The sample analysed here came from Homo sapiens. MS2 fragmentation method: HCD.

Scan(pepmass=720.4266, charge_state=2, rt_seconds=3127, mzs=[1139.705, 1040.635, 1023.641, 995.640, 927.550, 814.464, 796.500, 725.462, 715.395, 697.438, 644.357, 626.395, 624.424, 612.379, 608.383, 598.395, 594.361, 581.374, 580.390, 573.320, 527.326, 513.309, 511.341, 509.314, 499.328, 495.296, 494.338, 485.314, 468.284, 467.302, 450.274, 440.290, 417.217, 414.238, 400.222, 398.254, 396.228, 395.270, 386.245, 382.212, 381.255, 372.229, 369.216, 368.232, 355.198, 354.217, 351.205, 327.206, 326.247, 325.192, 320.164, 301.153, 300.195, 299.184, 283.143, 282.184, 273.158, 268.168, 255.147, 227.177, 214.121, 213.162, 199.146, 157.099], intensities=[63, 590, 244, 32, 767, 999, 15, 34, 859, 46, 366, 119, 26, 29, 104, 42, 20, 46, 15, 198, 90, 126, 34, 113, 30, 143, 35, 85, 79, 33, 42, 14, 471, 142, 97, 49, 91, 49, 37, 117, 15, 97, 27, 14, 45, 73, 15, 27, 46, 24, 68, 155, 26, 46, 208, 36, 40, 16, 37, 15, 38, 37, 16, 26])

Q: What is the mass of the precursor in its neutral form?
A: In daltons, 1438.839, from (m/z − 1.00728) × 2.

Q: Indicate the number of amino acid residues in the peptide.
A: It has 15 residues.

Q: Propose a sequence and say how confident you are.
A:
#1 VGGSVLLVAARPPGF (0.99)

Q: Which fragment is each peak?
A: 157.099 (b2); 213.162 (internal-VL); 214.121 (b3); 227.177 (internal-LL); 273.158 (a4); 282.184 (internal-SVL-H2O); 283.143 (b4-H2O); 299.184 (internal-AAR); 300.195 (internal-SVL); 301.153 (b4); 320.164 (y3); 326.247 (internal-VLL); 372.229 (a5); 382.212 (b5-H2O); 398.254 (internal-VAAR); 400.222 (b5); 417.217 (y4); 485.314 (a6); 495.296 (b6-H2O); 513.309 (b6); 573.320 (y5); 598.395 (a7); 608.383 (b7-H2O); 626.395 (b7); 644.357 (y6); 715.395 (y7); 725.462 (b8); 796.500 (b9); 814.464 (y8); 927.550 (y9); 995.640 (a11); 1023.641 (b11); 1040.635 (y10); 1139.705 (y11)

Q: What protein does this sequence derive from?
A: SLAM family member 8 (SLAMF8, Q9P0V8), residues 29 to 43.

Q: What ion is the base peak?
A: It is y8 at m/z 814.464: the last 8 residues (VAARPPGF), charge 1+.

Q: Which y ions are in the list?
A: y3, y4, y5, y6, y7, y8, y9, y10 and y11.

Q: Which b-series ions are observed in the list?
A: b2, b3, b4, b5, b6, b7, b8, b9 and b11.